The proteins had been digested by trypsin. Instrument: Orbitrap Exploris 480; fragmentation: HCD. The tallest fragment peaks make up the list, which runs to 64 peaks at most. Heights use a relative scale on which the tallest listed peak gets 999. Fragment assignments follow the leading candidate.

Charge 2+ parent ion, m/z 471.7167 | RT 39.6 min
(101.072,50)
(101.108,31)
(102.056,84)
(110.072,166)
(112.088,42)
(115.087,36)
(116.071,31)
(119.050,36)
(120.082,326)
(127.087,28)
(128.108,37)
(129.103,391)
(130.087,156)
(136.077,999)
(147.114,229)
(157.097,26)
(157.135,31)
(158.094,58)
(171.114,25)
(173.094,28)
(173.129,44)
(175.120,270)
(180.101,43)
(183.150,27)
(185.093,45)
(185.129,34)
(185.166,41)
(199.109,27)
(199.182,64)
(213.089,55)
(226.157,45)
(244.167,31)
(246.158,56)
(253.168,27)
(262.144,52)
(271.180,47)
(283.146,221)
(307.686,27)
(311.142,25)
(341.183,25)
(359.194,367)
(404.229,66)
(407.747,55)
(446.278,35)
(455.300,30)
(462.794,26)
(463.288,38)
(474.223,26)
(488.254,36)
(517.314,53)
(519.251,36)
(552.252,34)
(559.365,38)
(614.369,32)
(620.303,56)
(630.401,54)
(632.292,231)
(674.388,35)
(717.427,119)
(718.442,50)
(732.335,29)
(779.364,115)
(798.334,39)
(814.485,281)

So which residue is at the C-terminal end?
Lysine (K)

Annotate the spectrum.
  147.11 y1
  262.14 y2
  359.19 y3
  474.22 y4
  632.29 y6
  779.36 y7
  311.14 b2
  129.10 y1-H2O
  130.09 y1-NH3
  341.18 y3-H2O
  283.15 a2
  185.09 int DP-CO
  213.09 int DP
  101.11 Imm-K
  120.08 Imm-F
  136.08 Imm-Y

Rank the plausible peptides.
* YFGTDPDK (0.99)